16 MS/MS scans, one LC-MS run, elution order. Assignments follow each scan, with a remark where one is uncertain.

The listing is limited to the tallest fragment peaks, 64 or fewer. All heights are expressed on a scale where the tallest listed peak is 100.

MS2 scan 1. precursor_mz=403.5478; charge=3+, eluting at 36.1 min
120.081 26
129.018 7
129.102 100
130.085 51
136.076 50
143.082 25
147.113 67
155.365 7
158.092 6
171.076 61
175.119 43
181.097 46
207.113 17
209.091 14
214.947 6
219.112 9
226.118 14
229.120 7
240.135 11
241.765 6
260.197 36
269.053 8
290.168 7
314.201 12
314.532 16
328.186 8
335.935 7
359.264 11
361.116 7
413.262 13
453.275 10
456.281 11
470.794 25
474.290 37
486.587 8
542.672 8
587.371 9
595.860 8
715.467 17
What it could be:
1. S[+79.9663]TPQKLDVIK 0.50
2. ST[+79.9663]PQKLDVIK 0.50
Too few site-determining ions to place the modification firmly.
Organism: Homo sapiens
Observed mass: 1207.622 Da
Identified fragments for the first candidate: 129.102: y1-H2O; 130.085: y1-NH3; 147.113: y1; 171.076: b2-H3PO4; 226.118: internal PQ; 229.120: internal LD; 260.197: y2; 269.053: b2; 328.186: internal LDV; 359.264: y3; 413.262: y7-H2O^2; 456.281: y4-H2O; 470.794: y8^2; 474.290: y4; 587.371: y5; 715.467: y6

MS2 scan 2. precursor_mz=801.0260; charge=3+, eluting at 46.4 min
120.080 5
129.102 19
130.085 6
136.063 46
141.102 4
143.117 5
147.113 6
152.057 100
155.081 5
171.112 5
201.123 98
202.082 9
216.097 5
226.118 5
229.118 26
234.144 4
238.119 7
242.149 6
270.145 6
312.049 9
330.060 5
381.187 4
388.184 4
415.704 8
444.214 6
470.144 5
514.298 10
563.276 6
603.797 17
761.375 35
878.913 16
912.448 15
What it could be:
1. DLSNVSNIHSSFATS[+79.9663]PTGASNSK 0.75
2. DLSNVSNIHSSFAT[+79.9663]SPTGASNSK 0.05
3. other 0.20
Too few site-determining ions to place the modification firmly.
Observed mass: 2400.056 Da
Identified fragments for the first candidate: 120.080: imm. F; 129.102: y1-H2O; 130.085: y1-NH3; 147.113: y1; 201.123: a2; 216.097: internal GAS; 229.118: b2; 234.144: y2; 381.187: y8^2; 388.184: internal SNVS; 415.704: y9-H3PO4^2; 563.276: y6; 761.375: y8

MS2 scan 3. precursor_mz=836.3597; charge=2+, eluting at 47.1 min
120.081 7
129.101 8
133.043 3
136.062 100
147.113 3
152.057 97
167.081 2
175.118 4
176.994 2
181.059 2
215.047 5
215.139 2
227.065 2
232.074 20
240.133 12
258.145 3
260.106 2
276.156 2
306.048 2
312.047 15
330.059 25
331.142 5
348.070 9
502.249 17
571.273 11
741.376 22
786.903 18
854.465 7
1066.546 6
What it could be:
1. AC[+57.0215]VC[+57.0215]QTLGIS[+79.9663]PEEK 0.99
Modified residues: carbamidomethylation on C2, carbamidomethylation on C4 and phosphorylation on S10
Monoisotopic mass: 1670.7045 Da
Bond coverage: 5 of 13
Organism: Homo sapiens
Observed mass: 1670.705 Da
Residues whose order the peaks leave open: A1-C2, C4-S10, P11-E12
Identified fragments: 129.101: y1-H2O; 133.043: imm. C(cam); 147.113: y1; 232.074: b2; 258.145: y2-H2O; 276.156: y2; 331.142: b3; 502.249: y4; 571.273: y5-H3PO4; 741.376: y7-H3PO4; 854.465: y8-H3PO4

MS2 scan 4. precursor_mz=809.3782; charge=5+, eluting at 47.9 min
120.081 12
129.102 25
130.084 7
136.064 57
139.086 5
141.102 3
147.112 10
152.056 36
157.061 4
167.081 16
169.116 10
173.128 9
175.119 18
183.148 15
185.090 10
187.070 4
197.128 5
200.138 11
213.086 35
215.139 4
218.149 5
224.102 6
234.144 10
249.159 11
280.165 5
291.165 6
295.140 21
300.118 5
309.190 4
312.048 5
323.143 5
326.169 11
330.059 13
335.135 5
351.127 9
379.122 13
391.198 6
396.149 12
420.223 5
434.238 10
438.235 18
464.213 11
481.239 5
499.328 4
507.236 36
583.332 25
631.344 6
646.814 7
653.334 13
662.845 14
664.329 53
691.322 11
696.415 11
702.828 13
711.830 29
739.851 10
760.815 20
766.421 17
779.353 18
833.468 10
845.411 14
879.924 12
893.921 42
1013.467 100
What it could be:
1. RPPSQSLTSSSLSSPDIFDSPS[+79.9663]PEEDKEEHISLAHR 0.40
2. RPPSQSLTSSSLSS[+79.9663]PDIFDSPSPEEDKEEHISLAHR 0.10
3. RPPSQSLTS[+79.9663]SSLSSPDIFDSPSPEEDKEEHISLAHR 0.10
4. RPPSQSLTSS[+79.9663]SLSSPDIFDSPSPEEDKEEHISLAHR 0.10
5. other 0.30
Too few site-determining ions to place the modification firmly.
Observed mass: 4041.855 Da
Identified fragments for the first candidate: 120.081: imm. F; 175.119: y1; 434.238: b8^2; 583.332: y5; 653.334: b6; 696.415: y6; 766.421: b7; 833.468: y7; 845.411: y14^2; 879.924: y15-H3PO4^2

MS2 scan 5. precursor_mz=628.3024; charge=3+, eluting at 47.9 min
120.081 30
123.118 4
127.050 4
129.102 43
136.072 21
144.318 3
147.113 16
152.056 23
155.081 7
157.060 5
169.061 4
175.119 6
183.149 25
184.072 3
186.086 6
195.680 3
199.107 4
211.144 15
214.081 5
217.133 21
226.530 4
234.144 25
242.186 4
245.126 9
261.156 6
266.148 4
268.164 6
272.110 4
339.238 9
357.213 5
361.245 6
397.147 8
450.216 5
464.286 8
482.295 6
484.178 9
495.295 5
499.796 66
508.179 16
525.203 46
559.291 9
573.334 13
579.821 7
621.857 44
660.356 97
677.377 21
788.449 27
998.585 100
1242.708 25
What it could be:
1. S[+79.9663]SGSNQPFPIKPLSESK 0.45
2. SS[+79.9663]GSNQPFPIKPLSESK 0.45
3. SSGS[+79.9663]NQPFPIKPLSESK 0.05
Too few site-determining ions to place the modification firmly.
Organism: Homo sapiens
Observed mass: 1881.885 Da
Identified fragments for the first candidate: 120.081: imm. F; 129.102: y1-H2O; 147.113: y1; 157.060: b2-H3PO4; 183.149: internal PI-CO; 211.144: internal PI; 214.081: b3-H3PO4; 217.133: internal PF-CO; 234.144: y2; 242.186: internal IK; 245.126: internal PF; 339.238: internal PIK; 450.216: y4; 499.796: y9^2; 573.334: y10^2; 621.857: y11^2; 660.356: y6; 677.377: y12-NH3^2; 788.449: y7; 998.585: y9; 1242.708: y11

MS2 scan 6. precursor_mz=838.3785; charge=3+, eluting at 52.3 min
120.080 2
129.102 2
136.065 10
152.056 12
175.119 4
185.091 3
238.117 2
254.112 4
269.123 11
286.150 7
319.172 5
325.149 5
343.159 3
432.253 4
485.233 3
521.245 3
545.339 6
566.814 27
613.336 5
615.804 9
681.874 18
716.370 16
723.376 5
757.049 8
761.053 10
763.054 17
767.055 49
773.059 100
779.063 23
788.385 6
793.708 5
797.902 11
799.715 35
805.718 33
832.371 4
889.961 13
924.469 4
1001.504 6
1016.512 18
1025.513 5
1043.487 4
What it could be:
1. ERPSS[+79.9663]AIYPSDSFRQS[+79.9663]LLGSR 0.55
2. ERPS[+79.9663]SAIYPSDSFRQS[+79.9663]LLGSR 0.25
3. ERPSS[+79.9663]AIYPSDS[+79.9663]FRQSLLGSR 0.10
4. ERPS[+79.9663]SAIYPSDS[+79.9663]FRQSLLGSR 0.05
Too few site-determining ions to place the modification firmly.
Organism: Homo sapiens
Observed mass: 2512.114 Da
Identified fragments for the first candidate: 120.080: imm. F; 175.119: y1; 269.123: b2-NH3; 286.150: b2; 319.172: y3; 432.253: y4; 545.339: y5; 566.814: y10-H3PO4^2; 615.804: y10^2; 716.370: y13-H3PO4^2; 723.376: b7-H3PO4; 788.385: b14-H3PO4^2; 797.902: y14-H3PO4^2; 805.718: parent-H3PO4^3; 832.371: parent-H2O^3; 889.961: y16-H3PO4^2

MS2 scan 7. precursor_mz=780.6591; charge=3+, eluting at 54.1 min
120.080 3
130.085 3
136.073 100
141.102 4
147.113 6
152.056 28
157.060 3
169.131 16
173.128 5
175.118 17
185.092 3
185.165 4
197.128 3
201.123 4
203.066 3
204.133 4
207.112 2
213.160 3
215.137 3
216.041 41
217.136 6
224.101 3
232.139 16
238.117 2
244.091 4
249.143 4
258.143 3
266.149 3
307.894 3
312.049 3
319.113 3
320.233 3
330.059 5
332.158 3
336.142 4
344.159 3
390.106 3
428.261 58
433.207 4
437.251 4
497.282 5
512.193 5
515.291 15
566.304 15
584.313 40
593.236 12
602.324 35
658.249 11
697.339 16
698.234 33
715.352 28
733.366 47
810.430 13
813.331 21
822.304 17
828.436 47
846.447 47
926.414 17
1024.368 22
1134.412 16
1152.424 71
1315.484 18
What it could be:
1. APYTC[+57.0215]GGDSDQYVLMS[+79.9663]SPVGR 0.55
2. APYTC[+57.0215]GGDSDQYVLMSS[+79.9663]PVGR 0.40
Too few site-determining ions to place the modification firmly.
Organism: Homo sapiens
Observed mass: 2338.955 Da
Identified fragments for the first candidate: 136.073: imm. Y; 141.102: a2; 169.131: internal PV-CO; 175.118: y1; 185.092: internal SP; 185.165: internal VL-CO; 197.128: internal PV; 203.066: internal DS; 213.160: internal VL; 232.139: y2; 244.091: internal DQ; 249.143: y5-H2O^2; 332.158: b3; 390.106: internal C[+57.0215]GGD; 428.261: y4; 433.207: b4; 497.282: y5-H2O; 515.291: y5; 584.313: y6-H3PO4; 593.236: b5; 715.352: y7-H3PO4; 813.331: y7; 822.304: b8; 828.436: y8-H3PO4; 926.414: y8; 1024.368: b10; 1134.412: b11-H2O; 1152.424: b11; 1315.484: b12

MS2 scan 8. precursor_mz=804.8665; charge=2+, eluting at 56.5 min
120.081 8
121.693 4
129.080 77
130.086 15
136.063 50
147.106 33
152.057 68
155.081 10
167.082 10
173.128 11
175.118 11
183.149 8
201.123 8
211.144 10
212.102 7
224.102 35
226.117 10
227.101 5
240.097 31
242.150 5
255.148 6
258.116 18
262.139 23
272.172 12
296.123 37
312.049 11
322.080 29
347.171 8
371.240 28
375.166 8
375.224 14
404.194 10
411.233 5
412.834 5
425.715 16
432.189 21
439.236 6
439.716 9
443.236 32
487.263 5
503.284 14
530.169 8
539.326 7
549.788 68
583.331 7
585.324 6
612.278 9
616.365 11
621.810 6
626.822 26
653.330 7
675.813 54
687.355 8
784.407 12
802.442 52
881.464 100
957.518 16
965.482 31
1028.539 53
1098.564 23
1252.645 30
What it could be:
1. [-17.0265]-QPSPGPT[+79.9663]PPPFPGNR 0.55
2. [-17.0265]-QPS[+79.9663]PGPTPPPFPGNR 0.35
Too few site-determining ions to place the modification firmly.
Organism: Homo sapiens
Observed mass: 1607.718 Da
Identified fragments for the first candidate: 120.081: imm. F; 175.118: y1; 296.123: b3; 375.166: b4-H2O; 432.189: b5-H2O; 443.236: y4; 687.355: y6; 784.407: y7; 881.464: y8

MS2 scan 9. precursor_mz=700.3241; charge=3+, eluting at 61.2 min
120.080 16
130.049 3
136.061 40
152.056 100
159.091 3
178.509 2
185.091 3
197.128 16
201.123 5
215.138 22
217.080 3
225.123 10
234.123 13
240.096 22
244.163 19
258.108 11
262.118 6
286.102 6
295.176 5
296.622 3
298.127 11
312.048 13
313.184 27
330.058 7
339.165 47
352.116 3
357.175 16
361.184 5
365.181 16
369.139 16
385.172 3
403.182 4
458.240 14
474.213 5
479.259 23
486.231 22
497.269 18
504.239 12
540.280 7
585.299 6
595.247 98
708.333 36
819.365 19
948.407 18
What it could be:
1. ELNFVTDSVEQELPSS[+79.9663]PK 0.85
2. other 0.15
Modified residues: phosphorylation on S16
Monoisotopic mass: 2097.9507 Da
Bond coverage: 5 of 17
Organism: Homo sapiens
Observed mass: 2097.950 Da
Residues whose order the peaks leave open: E1-N3, V5-E12, P14-S16, P17-K18
Identified fragments: 120.080: imm. F; 185.091: internal PS; 201.123: internal VT; 215.138: a2; 217.080: internal TD; 225.123: b2-H2O; 234.123: internal NF-CO; 240.096: internal EQ-H2O; 244.163: y2; 258.108: internal EQ; 262.118: internal NF; 298.127: y5^2; 313.184: y3-H3PO4; 339.165: b3-H2O; 357.175: b3; 361.184: internal NFV; 403.182: internal VTDS; 474.213: y8-H2O^2; 486.231: b4-H2O; 497.269: y5-H3PO4; 504.239: b4; 585.299: b5-H2O; 595.247: y5; 708.333: y6; 819.365: y7-H2O; 948.407: y8-NH3

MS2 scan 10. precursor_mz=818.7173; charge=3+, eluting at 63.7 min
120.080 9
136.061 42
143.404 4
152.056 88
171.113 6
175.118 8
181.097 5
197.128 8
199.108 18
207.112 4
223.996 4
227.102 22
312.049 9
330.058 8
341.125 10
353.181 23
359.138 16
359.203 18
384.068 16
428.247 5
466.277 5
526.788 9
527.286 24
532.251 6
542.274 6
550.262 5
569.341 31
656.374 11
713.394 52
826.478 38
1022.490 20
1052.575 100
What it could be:
1. [-17.0265]-QLQQS[+79.9663]PTPTC[+57.0215]PTPELGSPLPSR 0.55
2. [-17.0265]-QLQQSPTPTC[+57.0215]PT[+79.9663]PELGSPLPSR 0.15
3. [-17.0265]-QLQQSPT[+79.9663]PTC[+57.0215]PTPELGSPLPSR 0.15
4. [-17.0265]-QLQQSPTPT[+79.9663]C[+57.0215]PTPELGSPLPSR 0.05
Too few site-determining ions to place the modification firmly.
Organism: Homo sapiens
Observed mass: 2453.130 Da
Identified fragments for the first candidate: 171.113: internal LG; 175.118: y1; 181.097: internal PT-H2O; 197.128: a2; 199.108: internal PT; 207.112: b2-H2O; 227.102: internal PE; 341.125: internal PTC[+57.0215]-H2O; 353.181: b3; 359.138: internal PTC[+57.0215]; 359.203: y3; 526.788: y10^2; 550.262: b5-H3PO4; 569.341: y5; 656.374: y6; 713.394: y7; 826.478: y8; 1052.575: y10

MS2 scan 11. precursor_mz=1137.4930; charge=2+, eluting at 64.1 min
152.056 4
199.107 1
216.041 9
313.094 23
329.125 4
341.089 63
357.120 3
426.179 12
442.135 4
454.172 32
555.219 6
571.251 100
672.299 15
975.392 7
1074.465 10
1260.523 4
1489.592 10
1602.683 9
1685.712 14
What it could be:
1. TPAEC[+57.0215]LLY[+79.9663]PLPPS[+79.9663]ADDNLK 0.60
2. other 0.40
Observed mass: 2272.971 Da
Identified fragments: 199.107: b2; 216.041: imm. Y(ph); 672.299: b6; 1489.592: y12; 1602.683: y13

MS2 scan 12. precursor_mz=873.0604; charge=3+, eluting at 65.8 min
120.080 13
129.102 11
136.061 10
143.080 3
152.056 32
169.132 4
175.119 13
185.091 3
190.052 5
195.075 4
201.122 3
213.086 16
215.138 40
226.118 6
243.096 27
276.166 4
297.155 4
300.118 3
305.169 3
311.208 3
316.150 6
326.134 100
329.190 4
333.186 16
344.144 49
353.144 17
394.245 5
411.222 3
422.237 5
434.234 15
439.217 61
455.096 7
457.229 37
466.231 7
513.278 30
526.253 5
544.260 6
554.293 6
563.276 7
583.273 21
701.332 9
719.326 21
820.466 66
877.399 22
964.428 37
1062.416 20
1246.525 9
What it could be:
1. [+42.0106]-AETLSGLGDSGAAGAAALSSASS[+79.9663]ETGTR 0.45
2. [+42.0106]-AETLSGLGDSGAAGAAALSSAS[+79.9663]SETGTR 0.45
Too few site-determining ions to place the modification firmly.
Organism: Homo sapiens
Observed mass: 2616.159 Da
Identified fragments for the first candidate: 143.080: internal AA; 175.119: y1; 201.122: internal LS; 215.138: internal TL; 243.096: b2; 276.166: y2; 316.150: a3; 326.134: b3-H2O; 333.186: y3; 344.144: b3; 434.234: y4; 439.217: b4-H2O; 457.229: b4; 526.253: b5-H2O; 544.260: b5; 563.276: y5; 583.273: b6-H2O; 719.326: y7-H3PO4; 877.399: y9-H3PO4; 964.428: y10-H3PO4; 1062.416: y10; 1246.525: y12

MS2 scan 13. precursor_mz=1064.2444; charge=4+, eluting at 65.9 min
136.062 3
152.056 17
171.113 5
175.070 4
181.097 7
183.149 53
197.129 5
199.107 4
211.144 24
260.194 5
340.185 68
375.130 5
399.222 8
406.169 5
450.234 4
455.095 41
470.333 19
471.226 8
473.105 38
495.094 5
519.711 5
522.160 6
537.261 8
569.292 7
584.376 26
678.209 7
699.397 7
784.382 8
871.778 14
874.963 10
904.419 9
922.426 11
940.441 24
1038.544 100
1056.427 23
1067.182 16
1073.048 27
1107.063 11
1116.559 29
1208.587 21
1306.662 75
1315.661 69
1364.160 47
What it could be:
1. SSS[+79.9663]PTSSLTQPIEMPTLSSS[+79.9663]PTEERPTVGPGQQDNPLLK 0.45
2. SSSPTSS[+79.9663]LTQPIEMPTLSSS[+79.9663]PTEERPTVGPGQQDNPLLK 0.10
3. SSSPTS[+79.9663]SLTQPIEMPTLSSS[+79.9663]PTEERPTVGPGQQDNPLLK 0.10
4. SS[+79.9663]SPTSSLTQPIEMPTLSSS[+79.9663]PTEERPTVGPGQQDNPLLK 0.05
5. other 0.30
Too few site-determining ions to place the modification firmly.
Observed mass: 4252.948 Da
Identified fragments for the first candidate: 175.070: b2; 260.194: y2; 340.185: internal PIE; 399.222: internal PTLS; 470.333: y4; 471.226: internal PIEM; 522.160: b5-H2O; 584.376: y5; 699.397: y6; 874.963: y16^2; 1038.544: y19^2; 1056.427: b10; 1073.048: y20-H3PO4^2; 1116.559: y21-H3PO4^2; 1315.661: y25-H3PO4^2

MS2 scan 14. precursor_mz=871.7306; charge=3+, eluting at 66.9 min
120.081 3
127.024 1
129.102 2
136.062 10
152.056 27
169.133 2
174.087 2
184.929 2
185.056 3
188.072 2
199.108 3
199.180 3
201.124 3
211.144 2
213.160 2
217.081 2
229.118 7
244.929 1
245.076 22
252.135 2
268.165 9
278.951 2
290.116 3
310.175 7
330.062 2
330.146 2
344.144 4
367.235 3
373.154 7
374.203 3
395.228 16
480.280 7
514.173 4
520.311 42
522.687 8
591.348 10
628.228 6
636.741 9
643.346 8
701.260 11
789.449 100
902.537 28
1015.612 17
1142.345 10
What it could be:
1. MENQS[+79.9663]ENNDIDEVIIPTAPLYK 0.90
Modified residues: phosphorylation on S5
Monoisotopic mass: 2612.1717 Da
Bond coverage: 7 of 21
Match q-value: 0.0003
Organism: Homo sapiens
Observed mass: 2612.170 Da
Residues whose order the peaks leave open: M1-D9, I10-V13, P16-T17, P19-L20, Y21-K22
Identified fragments: 129.102: y1-H2O; 199.108: internal PT; 201.124: internal DI-CO; 211.144: internal IP; 213.160: internal VI; 217.081: internal DE-CO; 229.118: internal DI; 245.076: internal DE; 310.175: y2; 344.144: internal DID; 395.228: y7^2; 480.280: internal PTAPL; 520.311: y4; 591.348: y5; 643.346: internal PTAPLY; 701.260: b6-H3PO4; 789.449: y7; 902.537: y8; 1015.612: y9; 1142.345: b9

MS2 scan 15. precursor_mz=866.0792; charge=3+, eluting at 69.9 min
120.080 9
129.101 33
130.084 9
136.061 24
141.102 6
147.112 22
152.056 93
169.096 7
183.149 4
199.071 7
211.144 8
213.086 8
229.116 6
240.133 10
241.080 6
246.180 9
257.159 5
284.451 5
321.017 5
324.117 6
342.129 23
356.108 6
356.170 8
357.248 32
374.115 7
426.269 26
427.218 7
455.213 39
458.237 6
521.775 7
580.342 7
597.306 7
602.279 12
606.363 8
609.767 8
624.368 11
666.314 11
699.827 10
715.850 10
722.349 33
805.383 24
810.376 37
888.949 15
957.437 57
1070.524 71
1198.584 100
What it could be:
1. [-17.0265]-QTELFAHFIQPAAQKT[+79.9663]PTS[+79.9663]PLK 0.98
Modified residues: cyclisation to pyroglutamate on the N-terminus, phosphorylation on T16 and phosphorylation on S19
Monoisotopic mass: 2595.2176 Da
Bond coverage: 11 of 21
Organism: Homo sapiens
Observed mass: 2595.216 Da
Residues whose order the peaks leave open: Q1-T2, A6-H7, P11-T16, P17-S19, P20-L21
Identified fragments: 120.080: imm. F; 129.101: y1-H2O; 130.084: y1-NH3; 141.102: internal PA-CO; 147.112: y1; 169.096: internal PA; 183.149: internal PL-CO; 211.144: internal PL; 213.086: b2; 240.133: internal PAA; 257.159: internal QK; 324.117: b3-H2O; 342.129: b3; 356.170: internal FAH; 357.248: y3; 426.269: y4-H3PO4; 427.218: a4; 455.213: b4; 602.279: b5; 624.368: y6-H3PO4; 699.827: y12^2; 722.349: y6; 805.383: y7-H3PO4; 810.376: b7; 888.949: b16-H3PO4^2; 957.437: b8; 1070.524: b9; 1198.584: b10

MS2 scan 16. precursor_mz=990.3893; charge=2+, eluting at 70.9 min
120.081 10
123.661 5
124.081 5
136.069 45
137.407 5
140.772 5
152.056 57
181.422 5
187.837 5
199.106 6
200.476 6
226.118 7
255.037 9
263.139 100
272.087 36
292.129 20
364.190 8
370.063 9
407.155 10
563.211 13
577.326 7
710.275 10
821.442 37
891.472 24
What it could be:
1. S[+79.9663]SDYQFPSS[+79.9663]PFTDTLK 0.45
2. S[+79.9663]SDYQFPS[+79.9663]SPFTDTLK 0.20
3. SS[+79.9663]DYQFPSS[+79.9663]PFTDTLK 0.15
4. SS[+79.9663]DYQFPS[+79.9663]SPFTDTLK 0.05
5. other 0.15
Too few site-determining ions to place the modification firmly.
Organism: Homo sapiens
Observed mass: 1978.764 Da
Identified fragments for the first candidate: 120.081: imm. F; 255.037: b2; 272.087: b3-H3PO4; 370.063: b3; 407.155: internal DYQ; 563.211: b5-H3PO4; 577.326: y5; 710.275: b6-H3PO4; 821.442: y7

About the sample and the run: Source species: Homo sapiens. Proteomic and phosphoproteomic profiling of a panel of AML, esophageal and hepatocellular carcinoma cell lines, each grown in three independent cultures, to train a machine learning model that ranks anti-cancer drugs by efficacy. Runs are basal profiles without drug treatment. The sample: material: cancer cell line. The proteins were cleaved with trypsin. The spectra were recorded on Q Exactive Plus.